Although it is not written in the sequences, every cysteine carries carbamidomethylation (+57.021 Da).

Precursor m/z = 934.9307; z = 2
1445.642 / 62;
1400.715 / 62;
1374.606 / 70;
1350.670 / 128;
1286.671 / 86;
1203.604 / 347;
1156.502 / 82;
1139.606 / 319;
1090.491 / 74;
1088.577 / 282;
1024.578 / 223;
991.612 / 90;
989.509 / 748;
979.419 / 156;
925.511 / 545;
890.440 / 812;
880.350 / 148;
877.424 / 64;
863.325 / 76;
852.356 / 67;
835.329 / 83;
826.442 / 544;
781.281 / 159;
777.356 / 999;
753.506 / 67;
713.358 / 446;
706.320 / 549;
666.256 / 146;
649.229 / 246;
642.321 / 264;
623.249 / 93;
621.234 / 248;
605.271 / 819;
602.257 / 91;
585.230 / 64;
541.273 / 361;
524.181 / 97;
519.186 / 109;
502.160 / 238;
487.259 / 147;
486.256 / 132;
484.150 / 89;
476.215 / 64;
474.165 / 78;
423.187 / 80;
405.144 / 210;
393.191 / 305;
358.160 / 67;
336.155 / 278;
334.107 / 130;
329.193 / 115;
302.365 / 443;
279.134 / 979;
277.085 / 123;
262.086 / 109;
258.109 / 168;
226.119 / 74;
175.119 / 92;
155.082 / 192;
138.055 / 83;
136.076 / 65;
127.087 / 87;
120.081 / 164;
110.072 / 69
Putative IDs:
1) AGEM(ox)NFDVVIATPDAM(ox)R [almost certain]
Elemental formula: C78H125N21O28S2
Monoisotopic mass: 1867.8444 Da
Error: +1.3 ppm
Matched intensity: 74%
Bonds covered: 12 of 16
Protein match: Large ribosomal subunit protein uL1 (rplA, Q5ZYQ3)
Position in protein: 106-122
Organism: Legionella pneumophila
Neutral mass: 1867.847 Da
Explained peaks:
y1	175.119
y3	393.191
y5	605.271
y6	706.320
y7	777.356
y8	890.440
y9	989.509
y10	1088.577
y11	1203.604
y12	1350.670
b3	258.109
b4	405.144
b5	519.186
b6	666.256
b7	781.281
b8	880.350
b9	979.419
y3-CH4SO	329.193
y5-CH4SO	541.273
y6-CH4SO	642.321
y7-CH4SO	713.358
y8-CH4SO	826.442
y9-CH4SO	925.511
y9-H2O^2	486.256
y10-CH4SO	1024.578
y11-CH4SO	1139.606
y12-CH4SO	1286.671
y13-CH4SO	1400.715
b5-NH3	502.160
b6-CH4SO	602.257
b6-NH3	649.229
b8-NH3	863.325
a8	852.356
internal M(ox)N	262.086
internal EM(ox)	277.085
internal GEM(ox)	334.107
internal NFDV	476.215
internal M(ox)NFD	524.181
immonium F	120.081

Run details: Sample species: Legionella pneumophila. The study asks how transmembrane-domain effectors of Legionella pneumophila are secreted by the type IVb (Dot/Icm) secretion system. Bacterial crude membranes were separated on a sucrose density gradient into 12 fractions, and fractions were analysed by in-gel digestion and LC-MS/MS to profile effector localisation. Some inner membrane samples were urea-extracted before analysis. Peptides were generated by digestion with trypsin. Fragment spectra were generated by HCD and measured on Q Exactive.